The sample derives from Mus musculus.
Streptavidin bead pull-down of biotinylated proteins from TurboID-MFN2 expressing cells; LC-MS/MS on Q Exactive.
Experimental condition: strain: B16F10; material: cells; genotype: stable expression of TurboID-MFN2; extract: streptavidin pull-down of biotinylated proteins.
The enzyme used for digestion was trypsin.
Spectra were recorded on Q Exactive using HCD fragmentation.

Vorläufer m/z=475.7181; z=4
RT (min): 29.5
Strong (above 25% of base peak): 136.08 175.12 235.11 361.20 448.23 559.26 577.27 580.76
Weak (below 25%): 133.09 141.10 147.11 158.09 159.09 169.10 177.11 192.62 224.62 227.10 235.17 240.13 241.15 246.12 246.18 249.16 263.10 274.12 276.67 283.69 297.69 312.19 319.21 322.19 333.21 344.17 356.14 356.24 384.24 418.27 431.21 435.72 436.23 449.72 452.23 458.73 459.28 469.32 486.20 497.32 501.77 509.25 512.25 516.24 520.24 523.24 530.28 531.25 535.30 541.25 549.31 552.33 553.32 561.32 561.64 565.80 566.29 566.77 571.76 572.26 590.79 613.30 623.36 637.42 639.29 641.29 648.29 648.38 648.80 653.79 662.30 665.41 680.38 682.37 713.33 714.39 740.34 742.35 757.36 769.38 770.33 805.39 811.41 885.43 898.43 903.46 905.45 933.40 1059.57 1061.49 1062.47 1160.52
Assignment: DFKEERPEEYESWR, probability 0.99
PTMs: none | Molecular formula: C84H118N22O29 | Calculated monoisotopic mass: 1898.8435 Da | Mass error: -0.1 ppm | Share of listed intensity explained: 47% | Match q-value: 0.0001 | Protein match: Elongin-A (Eloa, Q8CB77) | Protein's organism: Mus musculus | Observed mass: 1898.843 Da
Fragment annotation:
m/z 175.12: y1
m/z 361.20: y2
m/z 448.23: y3
m/z 224.62: y3++
m/z 577.27: y4
m/z 263.10: b2
m/z 520.24: b4
m/z 805.39: b6
m/z 516.24: b8++
m/z 1160.52: b9
m/z 580.76: b9++
m/z 662.30: b10++
m/z 770.33: b12++
m/z 158.09: y1-NH3
m/z 344.17: y2-NH3
m/z 431.21: y3-NH3
m/z 559.26: y4-H2O
m/z 571.76: b9-H2O++
m/z 235.11: a2
m/z 227.10: internal PE
m/z 246.12: internal SW-CO
m/z 274.12: internal SW
m/z 356.14: internal PEE
m/z 512.25: internal EERP
m/z 136.08: immonium Y
m/z 159.09: immonium W